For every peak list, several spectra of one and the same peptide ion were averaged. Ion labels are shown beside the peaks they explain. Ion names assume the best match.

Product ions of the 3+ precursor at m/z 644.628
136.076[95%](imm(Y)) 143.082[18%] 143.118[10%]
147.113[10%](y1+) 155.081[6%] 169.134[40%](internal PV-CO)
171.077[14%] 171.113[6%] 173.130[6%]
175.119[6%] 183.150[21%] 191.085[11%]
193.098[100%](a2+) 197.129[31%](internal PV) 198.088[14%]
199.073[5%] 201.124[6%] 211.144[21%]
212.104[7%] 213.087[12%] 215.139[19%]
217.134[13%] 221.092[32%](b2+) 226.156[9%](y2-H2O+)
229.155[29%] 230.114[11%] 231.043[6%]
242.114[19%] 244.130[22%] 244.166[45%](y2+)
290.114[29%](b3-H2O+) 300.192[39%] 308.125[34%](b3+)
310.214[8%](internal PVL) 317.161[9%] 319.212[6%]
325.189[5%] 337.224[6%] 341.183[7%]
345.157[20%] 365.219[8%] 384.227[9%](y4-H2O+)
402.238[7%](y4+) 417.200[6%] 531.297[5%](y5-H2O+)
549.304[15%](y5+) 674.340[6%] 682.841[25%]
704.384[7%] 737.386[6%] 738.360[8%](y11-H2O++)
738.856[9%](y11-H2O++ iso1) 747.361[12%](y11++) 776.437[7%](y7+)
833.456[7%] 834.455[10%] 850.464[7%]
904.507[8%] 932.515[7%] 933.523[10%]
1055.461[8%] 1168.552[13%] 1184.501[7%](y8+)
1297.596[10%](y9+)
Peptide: GYSMPVLC(gsh)NLFGTPK, almost certain, 99%
Modified residues: glutathionylation on C8; Calculated mass: 1930.8627 Da; Share of listed intensity explained: 51%; Cleavages seen: 10 of 14; Organism: Escherichia coli; Order not fixed by the main ion series: G1-Y2, P5-V6, N9-L10, G12-T13

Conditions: Source species: Escherichia coli. Ions fragmented via HCD.